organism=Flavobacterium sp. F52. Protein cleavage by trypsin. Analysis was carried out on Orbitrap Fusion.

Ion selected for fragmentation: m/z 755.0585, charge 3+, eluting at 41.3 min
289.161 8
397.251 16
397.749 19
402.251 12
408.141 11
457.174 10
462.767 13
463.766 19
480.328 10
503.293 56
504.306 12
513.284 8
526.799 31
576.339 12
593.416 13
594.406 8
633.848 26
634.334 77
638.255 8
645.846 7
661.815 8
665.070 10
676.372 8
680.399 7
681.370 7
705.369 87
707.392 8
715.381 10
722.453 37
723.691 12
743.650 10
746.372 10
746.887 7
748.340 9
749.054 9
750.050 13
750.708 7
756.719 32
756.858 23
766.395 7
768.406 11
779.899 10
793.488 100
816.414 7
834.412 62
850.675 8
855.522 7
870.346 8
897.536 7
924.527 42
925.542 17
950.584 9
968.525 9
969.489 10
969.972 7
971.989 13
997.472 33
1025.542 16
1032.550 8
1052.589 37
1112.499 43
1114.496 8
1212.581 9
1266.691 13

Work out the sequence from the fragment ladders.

With m/z 755.0585 and charge 3+, the precursor has a neutral mass of 2262.154 Da.

Take water plus a proton (19.018) as the start and read the y series from the C-terminus:
y2 289.161: +270.143 = a gap that could be N + R
y3 402.251: +113.090 = L/I
y4 503.293: +101.042 = T
y5 634.334: +131.041 = M
y6 705.369: +71.035 = A
y7 834.412: +129.043 = E
y8 997.472: +163.060 = Y
y9 1112.499: +115.027 = D
Subtracting the last y ion from MH+: 1150.66 = unidentified residues

The b ladder begins at 1.007 (a proton) and is read from the N-terminus:
b? 480.328: +479.321 = unidentified residues
b? 593.416: +113.088 = L/I
b? 722.453: +129.037 = E
b? 793.488: +71.035 = A
b? 924.527: +131.039 = M
b? 1052.589: +128.062 = Q
b? 1266.691: +214.102 = a gap that could be D + V

The complement of y 1112.499 lies 99.08 from b 1052.589: V

Reading, N- to C-terminus: (479.321 Da)LEAMQVDYEAMTL(270.143 Da) (unresolved stretches are given as masses). L is written for L/I.

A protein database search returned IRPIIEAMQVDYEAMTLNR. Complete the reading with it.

479.321 Da is IRPI, whose residues add up to 479.322.
270.143 Da is NR, whose residues add up to 270.144.
Calculated mass 2262.150 Da; observed 2262.154 Da.

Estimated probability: 99%
Fragment annotation: y2 = 289.161, b7++ = 397.251, y3 = 402.251, DYE internal = 408.141, b8++ = 462.767, b4 = 480.328, y4 = 503.293, b9++ = 526.799, b10++ = 576.339, b5 = 593.416, b11++ = 633.848, y5 = 634.334, y11-NH3++ = 661.815, y6 = 705.369, b12++ = 715.381, b6 = 722.453, precursor-H2O+++ = 749.054, b13++ = 779.899, b7 = 793.488, y7-H2O = 816.414, y7 = 834.412, b8 = 924.527, y8 = 997.472, b9 = 1052.589, y9 = 1112.499, b11 = 1266.691